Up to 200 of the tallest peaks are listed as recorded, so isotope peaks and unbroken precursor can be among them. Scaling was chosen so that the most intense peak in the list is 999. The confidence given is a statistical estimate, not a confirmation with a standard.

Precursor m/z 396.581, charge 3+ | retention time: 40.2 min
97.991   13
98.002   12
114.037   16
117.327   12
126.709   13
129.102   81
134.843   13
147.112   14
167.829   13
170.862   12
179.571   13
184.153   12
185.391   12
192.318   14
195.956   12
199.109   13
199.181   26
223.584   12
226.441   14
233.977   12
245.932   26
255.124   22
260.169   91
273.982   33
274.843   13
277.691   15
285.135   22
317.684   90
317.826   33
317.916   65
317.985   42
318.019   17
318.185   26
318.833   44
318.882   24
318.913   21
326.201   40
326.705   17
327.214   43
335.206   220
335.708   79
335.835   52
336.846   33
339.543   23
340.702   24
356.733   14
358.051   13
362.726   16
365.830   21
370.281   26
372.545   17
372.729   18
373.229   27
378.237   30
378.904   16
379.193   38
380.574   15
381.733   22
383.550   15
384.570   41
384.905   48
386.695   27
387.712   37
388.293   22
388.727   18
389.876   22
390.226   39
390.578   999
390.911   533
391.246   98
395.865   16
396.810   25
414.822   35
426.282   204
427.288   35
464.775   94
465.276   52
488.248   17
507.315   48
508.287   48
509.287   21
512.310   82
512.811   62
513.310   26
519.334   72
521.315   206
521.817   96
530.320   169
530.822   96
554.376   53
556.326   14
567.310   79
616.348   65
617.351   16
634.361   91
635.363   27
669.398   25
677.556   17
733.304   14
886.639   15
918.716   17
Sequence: GRLVKDMKIK
How sure: 0.99
Modifications: none | Bond coverage: 7 of 9 | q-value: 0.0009 | Protein's organism: Homo sapiens | Measured neutral mass: 1186.721 Da | Order taken from the database: G1-L3
Interpreted peaks: 147.112 is y1, 388.293 is y3, 519.334 is y4, 260.169 is y4^2+, 634.361 is y5, 317.684 is y5^2+, 381.733 is y6^2+, 327.214 is b3, 426.282 is b4, 554.376 is b5, 277.691 is b5^2+, 669.398 is b6, 335.206 is b6^2+, 464.775 is b8^2+, 521.315 is b9^2+, 129.102 is y1-H2O, 370.281 is y3-H2O, 616.348 is y5-H2O, 372.729 is y6-H2O^2+, 326.201 is b6-H2O^2+, 512.310 is b9-H2O^2+, 390.578 is precursor-H2O^3+, 373.229 is internal-MKI, 326.705 is b6-H2O^2+ M+1, 335.708 is b6^2+ M+1, 390.911 is precursor-H2O^3+ M+1, 391.246 is precursor-H2O^3+ M+2, 427.288 is b4 M+1, 465.276 is b8^2+ M+1, 512.811 is b9-H2O^2+ M+1, 513.310 is b9-H2O^2+ M+2, 521.817 is b9^2+ M+1, 617.351 is y5-H2O M+1, 635.363 is y5 M+1

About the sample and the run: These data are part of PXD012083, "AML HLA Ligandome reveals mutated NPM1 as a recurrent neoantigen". Organism: Homo sapiens. Conditions of this sample: material: peripheral blood mononuclear cells; clinical group: acute myeloid leukemia; extract: HLA-bound peptides (immunoprecipitation). The peptides under study were measured in the absence of a protease digestion step. Precursors were fragmented using CID.